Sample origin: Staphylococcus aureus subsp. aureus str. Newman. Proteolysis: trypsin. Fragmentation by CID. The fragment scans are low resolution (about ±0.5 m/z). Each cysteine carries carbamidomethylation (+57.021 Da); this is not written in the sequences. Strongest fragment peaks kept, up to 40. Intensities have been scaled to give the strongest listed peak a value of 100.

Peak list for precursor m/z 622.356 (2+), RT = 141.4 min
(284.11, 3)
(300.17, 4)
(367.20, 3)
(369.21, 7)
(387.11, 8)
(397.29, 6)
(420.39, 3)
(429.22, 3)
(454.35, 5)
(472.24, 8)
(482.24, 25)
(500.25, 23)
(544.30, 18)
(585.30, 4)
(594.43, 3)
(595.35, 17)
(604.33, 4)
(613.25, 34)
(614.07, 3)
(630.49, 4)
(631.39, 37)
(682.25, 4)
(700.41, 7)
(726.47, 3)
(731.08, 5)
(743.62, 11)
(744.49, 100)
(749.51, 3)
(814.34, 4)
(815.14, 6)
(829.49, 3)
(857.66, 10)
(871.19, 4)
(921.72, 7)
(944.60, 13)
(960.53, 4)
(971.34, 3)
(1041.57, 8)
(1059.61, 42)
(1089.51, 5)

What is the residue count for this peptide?
Residue count: 11.

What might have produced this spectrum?
ALDSILSFLEK[Label:13C(6)15N(2)]
Certainty: almost certain

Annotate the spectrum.
y2	284.11
b3	300.17
b4-H2O	369.21
b4	387.11
y3	397.29
b5-H2O	482.24
b5	500.25
y4	544.30
b6-H2O	595.35
precursor-H2O²⁺	613.25
y5	631.39
b7	700.41
y6-H2O	726.47
y6	744.49
b8-H2O	829.49
y7	857.66
y8	944.60
b9	960.53
y9-H2O	1041.57
y9	1059.61
b10	1089.51

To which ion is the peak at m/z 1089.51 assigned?
m/z 1089.51 = b10; the first 10 residues (ALDSILSFLE), charge 1+.

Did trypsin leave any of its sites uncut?
Missed sites: 0.